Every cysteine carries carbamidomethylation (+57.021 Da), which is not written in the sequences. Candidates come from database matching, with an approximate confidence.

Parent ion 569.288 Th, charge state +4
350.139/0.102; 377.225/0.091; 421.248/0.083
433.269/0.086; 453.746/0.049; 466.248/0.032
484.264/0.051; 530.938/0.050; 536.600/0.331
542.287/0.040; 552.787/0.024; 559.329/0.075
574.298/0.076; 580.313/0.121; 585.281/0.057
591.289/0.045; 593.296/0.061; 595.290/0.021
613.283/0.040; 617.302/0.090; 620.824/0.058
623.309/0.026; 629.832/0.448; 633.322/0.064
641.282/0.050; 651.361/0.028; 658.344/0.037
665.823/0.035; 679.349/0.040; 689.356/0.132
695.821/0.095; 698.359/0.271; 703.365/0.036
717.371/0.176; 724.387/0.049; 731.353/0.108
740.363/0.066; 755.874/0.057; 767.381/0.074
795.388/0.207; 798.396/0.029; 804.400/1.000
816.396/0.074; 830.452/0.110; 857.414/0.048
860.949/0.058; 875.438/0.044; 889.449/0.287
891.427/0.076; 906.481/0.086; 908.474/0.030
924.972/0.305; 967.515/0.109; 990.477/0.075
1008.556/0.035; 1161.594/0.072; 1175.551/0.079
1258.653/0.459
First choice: VYYAGLPDHPGHHLHFSQAK
Conf.: high
Elemental formula: C106H148N30O27
Monoisotopic mass: 2273.1130 Da
Share of listed intensity explained: 69%
Bonds covered: 13 of 19
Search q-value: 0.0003
Measured neutral mass: 2273.123 Da
Identified fragments:
| m/z | ion |
|---|---|
| 580.31 | y5 |
| 717.37 | y6 |
| 830.45 | y7 |
| 967.52 | y8 |
| 484.26 | y8^2 |
| 552.79 | y9^2 |
| 1161.59 | y10 |
| 1258.65 | y11 |
| 629.83 | y11^2 |
| 698.36 | y12^2 |
| 755.87 | y13^2 |
| 804.40 | y14^2 |
| 536.60 | y14^3 |
| 860.95 | y15^2 |
| 574.30 | y15^3 |
| 889.45 | y16^2 |
| 593.30 | y16^3 |
| 924.97 | y17^2 |
| 620.82 | y11-H2O^2 |
| 689.36 | y12-H2O^2 |
| 795.39 | y14-H2O^2 |
| 542.29 | int PGHHL |
| 641.28 | int PDHPGH |
| 679.35 | int PGHHLH |

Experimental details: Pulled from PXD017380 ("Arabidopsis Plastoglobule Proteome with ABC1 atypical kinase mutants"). Source organism: Arabidopsis thaliana. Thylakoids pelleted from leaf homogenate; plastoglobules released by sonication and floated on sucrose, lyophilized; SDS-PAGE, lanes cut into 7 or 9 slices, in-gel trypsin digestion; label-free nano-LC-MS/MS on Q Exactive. The digest was prepared with trypsin. Spectra from Q Exactive.